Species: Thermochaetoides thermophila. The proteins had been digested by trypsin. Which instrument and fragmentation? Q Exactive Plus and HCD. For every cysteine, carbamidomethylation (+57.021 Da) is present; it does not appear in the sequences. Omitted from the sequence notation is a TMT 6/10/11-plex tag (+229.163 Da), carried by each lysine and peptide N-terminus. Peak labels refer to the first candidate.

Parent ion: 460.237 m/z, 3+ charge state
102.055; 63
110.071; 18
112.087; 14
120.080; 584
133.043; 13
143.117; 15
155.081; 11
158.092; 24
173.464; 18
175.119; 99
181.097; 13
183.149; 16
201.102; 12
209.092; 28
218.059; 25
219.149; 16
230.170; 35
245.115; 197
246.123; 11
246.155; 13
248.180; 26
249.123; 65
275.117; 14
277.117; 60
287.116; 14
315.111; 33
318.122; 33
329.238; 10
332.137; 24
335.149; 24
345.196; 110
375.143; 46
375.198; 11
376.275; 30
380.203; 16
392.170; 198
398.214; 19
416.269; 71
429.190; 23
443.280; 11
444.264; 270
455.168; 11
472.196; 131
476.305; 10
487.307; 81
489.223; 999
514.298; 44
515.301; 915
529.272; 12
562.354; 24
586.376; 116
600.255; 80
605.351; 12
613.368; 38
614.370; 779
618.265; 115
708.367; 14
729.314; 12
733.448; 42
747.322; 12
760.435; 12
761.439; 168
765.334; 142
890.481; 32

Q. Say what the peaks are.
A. 175.119 [y1], 335.149 [y2], 392.170 [y3], 489.223 [y4], 245.115 [y4(2+)], 618.265 [y5], 765.334 [y6], 345.196 [b1], 444.264 [b2], 515.301 [b3], 614.370 [b4], 761.439 [b5], 890.481 [b6], 158.092 [y1-NH3], 318.122 [y2-NH3], 375.143 [y3-NH3], 472.196 [y4-NH3], 600.255 [y5-H2O], 747.322 [y6-H2O], 416.269 [a2], 487.307 [a3], 586.376 [a4], 733.448 [a5], 155.081 [int PG], 218.059 [int GC], 249.123 [int FE-CO], 277.117 [int FE], 315.111 [int PGC], 102.055 [immonium E], 112.087 [immonium R-NH3], 120.080 [immonium F], 133.043 [immonium C(cam)], 230.170 [whole tag]

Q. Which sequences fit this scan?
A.
- DVAVFEPGCR 0.99

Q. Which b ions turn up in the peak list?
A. b1, b2, b3, b4, b5 and b6.

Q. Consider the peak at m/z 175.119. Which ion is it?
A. The ion at m/z 175.119 is y1, corresponding to the last residue (R), charge 1+.